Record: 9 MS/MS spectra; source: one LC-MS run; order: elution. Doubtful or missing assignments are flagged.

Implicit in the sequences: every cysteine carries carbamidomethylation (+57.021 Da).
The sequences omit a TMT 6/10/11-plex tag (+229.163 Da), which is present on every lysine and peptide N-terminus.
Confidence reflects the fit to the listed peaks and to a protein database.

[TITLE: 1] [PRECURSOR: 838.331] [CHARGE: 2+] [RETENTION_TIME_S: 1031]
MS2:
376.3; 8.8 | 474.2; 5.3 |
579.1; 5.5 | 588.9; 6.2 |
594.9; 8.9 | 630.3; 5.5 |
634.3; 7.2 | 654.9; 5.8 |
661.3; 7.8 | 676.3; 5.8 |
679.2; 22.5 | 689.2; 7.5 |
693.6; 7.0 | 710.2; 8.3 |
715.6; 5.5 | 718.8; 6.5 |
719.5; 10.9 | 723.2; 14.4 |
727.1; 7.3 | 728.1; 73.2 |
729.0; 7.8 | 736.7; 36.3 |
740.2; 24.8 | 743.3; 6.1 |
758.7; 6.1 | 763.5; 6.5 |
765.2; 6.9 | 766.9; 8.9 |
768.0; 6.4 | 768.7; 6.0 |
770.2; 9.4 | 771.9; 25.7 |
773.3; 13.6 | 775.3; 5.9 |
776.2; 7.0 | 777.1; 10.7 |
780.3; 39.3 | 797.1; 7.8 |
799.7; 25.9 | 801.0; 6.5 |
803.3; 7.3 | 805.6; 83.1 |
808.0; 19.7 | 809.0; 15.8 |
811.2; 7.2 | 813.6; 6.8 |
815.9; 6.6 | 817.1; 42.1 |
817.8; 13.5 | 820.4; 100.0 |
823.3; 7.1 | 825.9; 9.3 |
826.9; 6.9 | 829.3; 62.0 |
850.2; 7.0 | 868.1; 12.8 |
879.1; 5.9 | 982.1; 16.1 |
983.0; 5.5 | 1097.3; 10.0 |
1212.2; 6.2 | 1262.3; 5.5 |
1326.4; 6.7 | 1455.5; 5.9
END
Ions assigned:
579.1  y5
808.0  y7
879.1  y8
1262.3  y11
710.2  b4
797.1  b5
868.1  b6
982.1  b7
1097.3  b8
1212.2  b9
1326.4  b10
1455.5  b11
770.2  b6-H3PO4
850.2  b6-H2O
829.3  prec-H2O(2+)
983.0  b7 13C
Proposed peptide: LAS(ph)ESANDDNEDS
P(correct): 0.60
Not ruled out: LASES(ph)ANDDNEDS [0.35]
Precursor neutral mass: 1674.647 Da

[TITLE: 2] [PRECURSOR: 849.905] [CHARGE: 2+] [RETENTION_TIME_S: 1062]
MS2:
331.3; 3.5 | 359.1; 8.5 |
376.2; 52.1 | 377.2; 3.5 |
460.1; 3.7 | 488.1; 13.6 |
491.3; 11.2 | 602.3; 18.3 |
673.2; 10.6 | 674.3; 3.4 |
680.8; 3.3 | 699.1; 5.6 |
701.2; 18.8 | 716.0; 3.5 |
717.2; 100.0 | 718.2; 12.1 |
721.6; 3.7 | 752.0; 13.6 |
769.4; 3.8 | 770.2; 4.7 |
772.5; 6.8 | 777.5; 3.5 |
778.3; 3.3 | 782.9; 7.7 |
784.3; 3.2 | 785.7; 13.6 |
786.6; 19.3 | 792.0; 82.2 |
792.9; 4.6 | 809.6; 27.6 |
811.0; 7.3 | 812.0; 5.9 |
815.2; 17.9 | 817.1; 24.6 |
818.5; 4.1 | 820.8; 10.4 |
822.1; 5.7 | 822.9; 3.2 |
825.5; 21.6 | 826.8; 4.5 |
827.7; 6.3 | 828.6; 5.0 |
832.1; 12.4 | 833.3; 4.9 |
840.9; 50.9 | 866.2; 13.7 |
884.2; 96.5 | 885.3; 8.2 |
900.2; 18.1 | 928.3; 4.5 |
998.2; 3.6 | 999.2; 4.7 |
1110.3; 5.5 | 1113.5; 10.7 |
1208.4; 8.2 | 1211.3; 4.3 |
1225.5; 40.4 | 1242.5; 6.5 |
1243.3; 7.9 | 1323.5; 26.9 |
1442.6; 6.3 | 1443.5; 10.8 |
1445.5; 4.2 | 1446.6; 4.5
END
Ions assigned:
376.2  y1
491.3  y2
717.2  y4
884.2  y5
998.2  y6
1211.3  y8
359.1  b1
488.1  b2
602.3  b3
701.2  b4
815.2  b5
1208.4  b8
699.1  y4-H2O
866.2  y5-H2O
900.2  y6-H3PO4
999.2  y7-H3PO4
1113.5  y8-H3PO4
1242.5  y9-H3PO4
1110.3  b8-H3PO4
1225.5  b9-H3PO4
331.3  a1
460.1  a2
673.2  a4
1323.5  b9 or y9-NH3
840.9  prec-H2O(2+)
377.2  y1 13C
718.2  y4 13C
885.3  y5 13C
Proposed peptide: EENVNS(ph)PEDK
P(correct): 0.99
Not ruled out: -
Explained intensity: 62%
Precursor neutral mass: 1697.795 Da
Order taken from the database: P7-E8

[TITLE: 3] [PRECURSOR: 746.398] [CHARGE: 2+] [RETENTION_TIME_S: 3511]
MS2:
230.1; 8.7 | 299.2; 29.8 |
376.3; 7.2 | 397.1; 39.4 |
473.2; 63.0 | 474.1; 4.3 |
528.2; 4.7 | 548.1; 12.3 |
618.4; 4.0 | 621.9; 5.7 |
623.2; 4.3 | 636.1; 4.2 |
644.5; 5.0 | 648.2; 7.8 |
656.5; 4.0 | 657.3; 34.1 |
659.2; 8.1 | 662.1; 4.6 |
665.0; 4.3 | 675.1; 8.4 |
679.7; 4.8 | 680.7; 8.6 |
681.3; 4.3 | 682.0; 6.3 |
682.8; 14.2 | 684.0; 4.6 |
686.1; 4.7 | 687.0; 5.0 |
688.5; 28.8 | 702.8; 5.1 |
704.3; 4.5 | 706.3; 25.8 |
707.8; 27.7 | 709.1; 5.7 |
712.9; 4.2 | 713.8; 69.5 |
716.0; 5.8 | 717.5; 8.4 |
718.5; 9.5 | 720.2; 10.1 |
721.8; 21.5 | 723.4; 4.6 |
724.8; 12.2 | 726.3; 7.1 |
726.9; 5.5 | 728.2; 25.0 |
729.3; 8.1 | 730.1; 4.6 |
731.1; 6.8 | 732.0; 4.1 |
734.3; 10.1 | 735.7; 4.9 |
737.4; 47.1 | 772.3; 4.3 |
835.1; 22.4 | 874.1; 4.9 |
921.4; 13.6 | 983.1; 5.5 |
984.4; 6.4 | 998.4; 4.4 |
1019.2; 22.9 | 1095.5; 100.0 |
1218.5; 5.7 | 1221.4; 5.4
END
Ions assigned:
376.3  y1
473.2  y2
657.3  y4
998.4  y7
1095.5  y8
548.1  y8(2+)
397.1  b1
720.2  b4
835.1  b5
1019.2  b7
921.4  b7-H3PO4
737.4  prec-H2O(2+)
474.1  y2 13C
Proposed peptide: S(ph)PPEDAIPK
P(correct): 0.99
Not ruled out: -
Explained intensity: 43%
Precursor neutral mass: 1490.781 Da
Order taken from the database: P3-E4, A6-I7

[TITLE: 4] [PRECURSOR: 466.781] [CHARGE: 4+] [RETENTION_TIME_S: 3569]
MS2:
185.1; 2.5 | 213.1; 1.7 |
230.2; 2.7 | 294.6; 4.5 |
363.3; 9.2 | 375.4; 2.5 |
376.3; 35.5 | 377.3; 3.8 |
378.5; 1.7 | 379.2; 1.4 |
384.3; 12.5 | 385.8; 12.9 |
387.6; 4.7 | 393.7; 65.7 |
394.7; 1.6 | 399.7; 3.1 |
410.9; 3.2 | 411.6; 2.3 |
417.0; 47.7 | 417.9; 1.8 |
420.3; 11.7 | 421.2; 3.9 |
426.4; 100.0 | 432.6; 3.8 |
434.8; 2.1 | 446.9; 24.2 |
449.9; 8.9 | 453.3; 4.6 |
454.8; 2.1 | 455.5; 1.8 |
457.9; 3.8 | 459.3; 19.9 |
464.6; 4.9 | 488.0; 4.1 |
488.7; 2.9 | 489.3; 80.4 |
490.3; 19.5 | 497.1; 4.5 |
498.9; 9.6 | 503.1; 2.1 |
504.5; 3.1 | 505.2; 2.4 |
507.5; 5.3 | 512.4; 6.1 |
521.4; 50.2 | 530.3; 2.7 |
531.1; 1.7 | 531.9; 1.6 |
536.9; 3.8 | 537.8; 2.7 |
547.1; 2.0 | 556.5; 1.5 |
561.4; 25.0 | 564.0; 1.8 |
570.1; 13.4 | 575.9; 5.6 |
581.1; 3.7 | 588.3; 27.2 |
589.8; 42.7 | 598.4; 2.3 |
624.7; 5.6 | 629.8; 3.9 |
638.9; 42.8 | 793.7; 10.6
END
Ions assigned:
376.3  y1
489.3  y2
588.3  y3
363.3  y4(2+)
498.9  y7(2+)
570.1  b6(2+)
638.9  b7(2+)
426.4  b7(3+)
459.3  b8(3+)
385.8  b3-H3PO4(2+)
521.4  b6-H3PO4(2+)
561.4  b6-H2O(2+)
589.8  b7-H3PO4(2+)
393.7  b7-H3PO4(3+)
377.3  y1 13C
490.3  y2 13C
Proposed peptide: KNS(ph)ASLHVLK
P(correct): 0.90
Not ruled out: KNSAS(ph)LHVLK [0.10]
Explained intensity: 69%
Precursor neutral mass: 1863.095 Da
Order taken from the database: K1-S3, A4-L6

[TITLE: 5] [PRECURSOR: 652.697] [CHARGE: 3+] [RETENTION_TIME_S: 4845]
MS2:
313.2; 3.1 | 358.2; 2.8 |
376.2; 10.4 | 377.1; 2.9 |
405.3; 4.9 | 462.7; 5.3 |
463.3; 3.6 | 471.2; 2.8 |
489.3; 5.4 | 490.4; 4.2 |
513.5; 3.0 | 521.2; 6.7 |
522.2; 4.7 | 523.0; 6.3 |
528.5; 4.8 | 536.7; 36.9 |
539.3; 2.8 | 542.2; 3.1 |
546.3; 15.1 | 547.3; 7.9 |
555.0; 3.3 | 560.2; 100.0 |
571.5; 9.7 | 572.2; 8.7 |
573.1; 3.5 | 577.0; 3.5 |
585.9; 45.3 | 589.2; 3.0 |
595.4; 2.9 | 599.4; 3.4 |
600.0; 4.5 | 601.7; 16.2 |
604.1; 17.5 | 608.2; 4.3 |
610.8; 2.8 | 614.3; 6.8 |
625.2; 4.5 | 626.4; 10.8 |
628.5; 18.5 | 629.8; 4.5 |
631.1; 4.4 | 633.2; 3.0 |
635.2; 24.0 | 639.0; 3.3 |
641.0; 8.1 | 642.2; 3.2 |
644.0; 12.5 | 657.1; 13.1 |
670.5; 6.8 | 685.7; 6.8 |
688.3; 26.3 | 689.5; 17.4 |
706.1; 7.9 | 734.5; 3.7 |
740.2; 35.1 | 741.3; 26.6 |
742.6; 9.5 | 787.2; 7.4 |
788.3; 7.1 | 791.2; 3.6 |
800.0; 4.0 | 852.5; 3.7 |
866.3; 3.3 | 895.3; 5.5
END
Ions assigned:
376.2  y1
489.3  y2
546.3  y3
688.3  y5
462.7  y7(2+)
560.2  y9(2+)
542.2  b3
635.2  b9(2+)
601.7  y10-H3PO4(2+)
740.2  b5-H3PO4
536.7  b8-H3PO4(2+)
585.9  b9-H3PO4(2+)
657.1  b4 or b11-H3PO4(2+)
377.1  y1 13C
Proposed peptide: QIADT(ph)PPHVAAGLK
P(correct): 0.99
Not ruled out: -
Explained intensity: 52%
Precursor neutral mass: 1955.069 Da
Order taken from the database: Q1-A3, D4-T5, H8-V9

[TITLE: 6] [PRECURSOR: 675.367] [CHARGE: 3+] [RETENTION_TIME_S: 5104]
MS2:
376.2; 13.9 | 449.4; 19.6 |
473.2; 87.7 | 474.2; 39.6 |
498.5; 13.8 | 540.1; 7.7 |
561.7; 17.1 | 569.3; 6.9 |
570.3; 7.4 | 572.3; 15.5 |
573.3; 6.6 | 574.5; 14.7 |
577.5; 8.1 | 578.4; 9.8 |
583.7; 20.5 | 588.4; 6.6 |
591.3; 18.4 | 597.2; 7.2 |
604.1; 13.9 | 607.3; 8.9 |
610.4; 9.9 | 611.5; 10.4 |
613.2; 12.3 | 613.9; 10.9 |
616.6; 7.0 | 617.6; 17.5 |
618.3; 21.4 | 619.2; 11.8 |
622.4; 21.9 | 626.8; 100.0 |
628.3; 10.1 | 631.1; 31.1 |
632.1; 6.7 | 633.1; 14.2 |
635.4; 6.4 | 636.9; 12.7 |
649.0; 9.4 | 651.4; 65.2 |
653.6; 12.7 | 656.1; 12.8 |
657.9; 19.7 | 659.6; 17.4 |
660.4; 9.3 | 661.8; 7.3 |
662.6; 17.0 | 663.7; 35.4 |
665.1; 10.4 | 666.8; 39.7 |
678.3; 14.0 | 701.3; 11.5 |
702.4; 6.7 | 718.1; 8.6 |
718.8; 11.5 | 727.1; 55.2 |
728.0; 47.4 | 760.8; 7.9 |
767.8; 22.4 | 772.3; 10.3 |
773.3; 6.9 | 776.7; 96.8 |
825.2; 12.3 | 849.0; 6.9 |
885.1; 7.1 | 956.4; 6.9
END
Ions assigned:
376.2  y1
473.2  y2
572.3  y3
701.3  y4
498.5  b6(2+)
626.8  b9(2+)
662.6  b10(2+)
727.1  b11(2+)
776.7  b12(2+)
825.2  b13(2+)
665.1  y11-H3PO4(2+)
449.4  b6-H3PO4(2+)
573.3  y3 13C
702.4  y4 13C
Proposed peptide: RLVDS(ph)DGSLAEVPK
P(correct): 0.90
Not ruled out: RLVDSDGS(ph)LAEVPK [0.05]
Explained intensity: 38%
Precursor neutral mass: 2023.079 Da
Order taken from the database: R1-D6, G7-L9

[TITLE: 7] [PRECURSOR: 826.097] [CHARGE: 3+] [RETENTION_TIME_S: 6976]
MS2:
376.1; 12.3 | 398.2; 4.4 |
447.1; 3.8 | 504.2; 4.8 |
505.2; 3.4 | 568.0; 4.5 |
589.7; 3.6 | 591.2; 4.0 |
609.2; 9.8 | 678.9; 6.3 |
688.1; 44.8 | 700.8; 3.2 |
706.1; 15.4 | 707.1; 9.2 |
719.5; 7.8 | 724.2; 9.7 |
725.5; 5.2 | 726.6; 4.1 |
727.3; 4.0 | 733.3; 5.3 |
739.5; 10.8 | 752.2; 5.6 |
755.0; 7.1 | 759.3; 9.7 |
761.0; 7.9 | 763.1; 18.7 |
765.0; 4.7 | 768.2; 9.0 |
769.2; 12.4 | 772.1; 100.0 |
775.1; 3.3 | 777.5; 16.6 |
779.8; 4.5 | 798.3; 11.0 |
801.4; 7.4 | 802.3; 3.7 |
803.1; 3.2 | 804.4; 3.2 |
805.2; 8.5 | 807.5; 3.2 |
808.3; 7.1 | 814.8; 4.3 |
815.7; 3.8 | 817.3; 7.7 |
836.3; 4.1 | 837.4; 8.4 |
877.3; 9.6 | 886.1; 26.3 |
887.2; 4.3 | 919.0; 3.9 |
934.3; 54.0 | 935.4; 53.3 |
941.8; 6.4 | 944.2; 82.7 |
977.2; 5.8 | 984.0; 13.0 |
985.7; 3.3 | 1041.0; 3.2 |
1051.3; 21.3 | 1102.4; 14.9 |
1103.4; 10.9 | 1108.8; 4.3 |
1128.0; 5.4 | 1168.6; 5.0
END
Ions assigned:
376.1  y1
447.1  y2
504.2  y3
706.1  y5
805.2  y6
589.7  y10(2+)
688.1  y12(2+)
772.1  y14(2+)
609.2  b3
724.2  b4
1102.4  b8
886.1  b15(2+)
1051.3  b19(2+)
398.2  b2-H3PO4
837.4  b15-H3PO4(2+)
934.3  b6 or y17(2+)
707.1  y5 13C
1103.4  b8 13C
Proposed peptide: S(ph)VIDPIPAPVGDSNVDSGAK
P(correct): 0.99
Not ruled out: -
Explained intensity: 46%
Precursor neutral mass: 2475.269 Da
Order taken from the database: S1-I3, P5-I6, P7-A8, P9-V10, G11-N14, D16-S17

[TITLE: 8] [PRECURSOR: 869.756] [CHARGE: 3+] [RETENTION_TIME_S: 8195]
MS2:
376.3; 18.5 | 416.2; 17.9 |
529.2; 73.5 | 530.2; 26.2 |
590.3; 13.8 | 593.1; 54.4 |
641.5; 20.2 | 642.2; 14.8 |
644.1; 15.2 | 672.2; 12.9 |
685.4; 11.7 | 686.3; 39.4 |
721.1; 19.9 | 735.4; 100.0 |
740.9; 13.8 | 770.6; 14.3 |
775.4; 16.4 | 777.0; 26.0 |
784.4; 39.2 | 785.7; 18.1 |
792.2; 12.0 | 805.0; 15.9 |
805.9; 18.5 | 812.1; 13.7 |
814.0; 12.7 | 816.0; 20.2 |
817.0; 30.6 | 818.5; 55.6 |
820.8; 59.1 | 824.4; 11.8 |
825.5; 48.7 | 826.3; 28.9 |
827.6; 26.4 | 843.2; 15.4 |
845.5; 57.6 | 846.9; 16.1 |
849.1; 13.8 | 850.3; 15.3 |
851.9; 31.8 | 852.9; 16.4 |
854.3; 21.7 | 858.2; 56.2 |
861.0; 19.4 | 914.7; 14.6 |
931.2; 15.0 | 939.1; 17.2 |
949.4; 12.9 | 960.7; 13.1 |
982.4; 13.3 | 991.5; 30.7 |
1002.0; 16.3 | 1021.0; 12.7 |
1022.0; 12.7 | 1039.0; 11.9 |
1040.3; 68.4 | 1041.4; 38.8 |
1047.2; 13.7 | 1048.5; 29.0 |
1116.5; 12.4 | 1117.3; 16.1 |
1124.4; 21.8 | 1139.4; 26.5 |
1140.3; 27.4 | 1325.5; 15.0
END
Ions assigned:
416.2  y4
529.2  y5
644.1  y6
1040.3  y10
1139.4  y11
1325.5  y12
817.0  y15(2+)
960.7  y18(2+)
784.4  b12(2+)
982.4  b16(2+)
593.1  b10-H3PO4(2+)
686.3  b11-H3PO4(2+)
775.4  b12-H2O(2+)
785.7  b13-H3PO4(2+)
991.5  b17-H3PO4(2+)
1124.4  b20-H3PO4(2+)
530.2  y5 13C
1041.4  y10 13C
Proposed peptide: SFGS(ph)GTELGHWVTTPPDIPGSR
P(correct): 0.40
Not ruled out: S(ph)FGSGTELGHWVTTPPDIPGSR [0.35]; SFGSGT(ph)ELGHWVTTPPDIPGSR [0.20]
Precursor neutral mass: 2606.246 Da

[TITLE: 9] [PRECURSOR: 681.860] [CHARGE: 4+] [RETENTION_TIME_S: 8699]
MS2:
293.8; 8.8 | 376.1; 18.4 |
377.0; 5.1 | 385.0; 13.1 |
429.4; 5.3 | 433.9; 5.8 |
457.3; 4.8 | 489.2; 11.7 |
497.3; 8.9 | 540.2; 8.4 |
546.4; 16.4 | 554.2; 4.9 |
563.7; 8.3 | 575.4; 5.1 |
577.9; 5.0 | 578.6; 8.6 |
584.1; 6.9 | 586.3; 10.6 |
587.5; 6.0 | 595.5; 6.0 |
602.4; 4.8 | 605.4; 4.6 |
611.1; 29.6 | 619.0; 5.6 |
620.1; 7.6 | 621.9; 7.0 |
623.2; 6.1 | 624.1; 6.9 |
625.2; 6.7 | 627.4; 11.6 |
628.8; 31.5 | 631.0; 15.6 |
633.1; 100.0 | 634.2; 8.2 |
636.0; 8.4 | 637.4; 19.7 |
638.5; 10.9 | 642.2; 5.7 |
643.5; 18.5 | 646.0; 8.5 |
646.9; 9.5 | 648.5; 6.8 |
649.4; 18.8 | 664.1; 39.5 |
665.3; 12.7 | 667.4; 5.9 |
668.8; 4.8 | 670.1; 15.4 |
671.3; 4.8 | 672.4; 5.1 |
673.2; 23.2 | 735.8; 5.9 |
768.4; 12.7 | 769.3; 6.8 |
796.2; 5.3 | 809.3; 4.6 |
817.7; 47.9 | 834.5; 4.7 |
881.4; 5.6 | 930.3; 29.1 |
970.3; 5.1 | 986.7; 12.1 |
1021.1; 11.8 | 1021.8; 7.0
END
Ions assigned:
376.1  y1
489.2  y2
586.3  y3
293.8  y3(2+)
546.4  y7(2+)
611.1  y13(3+)
631.0  b9(2+)
735.8  b11(2+)
817.7  b12(2+)
930.3  b14(2+)
986.7  b15(2+)
796.2  b6-H3PO4
1021.1  b16-H3PO4(2+)
768.4  y5-H3PO4 or b12-H3PO4(2+)
377.0  y1 13C
Proposed peptide: EEAPAS(ph)PLRPLYPQIS(ph)PLK
P(correct): 0.95
Not ruled out: -
Explained intensity: 30%
Precursor neutral mass: 2723.411 Da
Order taken from the database: E1-S6, P7-R9, P10-L11, P13-Q14

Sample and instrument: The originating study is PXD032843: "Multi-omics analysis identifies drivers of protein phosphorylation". The specimen is from Mus musculus. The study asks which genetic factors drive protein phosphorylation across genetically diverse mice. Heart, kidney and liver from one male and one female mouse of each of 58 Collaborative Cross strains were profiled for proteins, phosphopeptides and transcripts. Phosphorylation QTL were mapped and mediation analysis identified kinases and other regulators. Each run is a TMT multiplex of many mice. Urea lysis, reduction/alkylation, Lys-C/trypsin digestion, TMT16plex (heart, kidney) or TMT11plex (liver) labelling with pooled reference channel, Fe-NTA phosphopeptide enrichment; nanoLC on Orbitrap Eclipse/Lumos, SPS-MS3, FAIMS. Experimental condition: strain: Collaborative Cross strains (mixed in multiplex); material: liver; treatment: fasted 6 hours; extract: Fe-NTA phosphopeptide enrichment; multiplexed samples: male and female mice of 58 Collaborative Cross strains plus pooled reference. Cleavage enzyme: trypsin. The data were collected using CID fragmentation. Expect fragment mass errors of up to 0.5 m/z.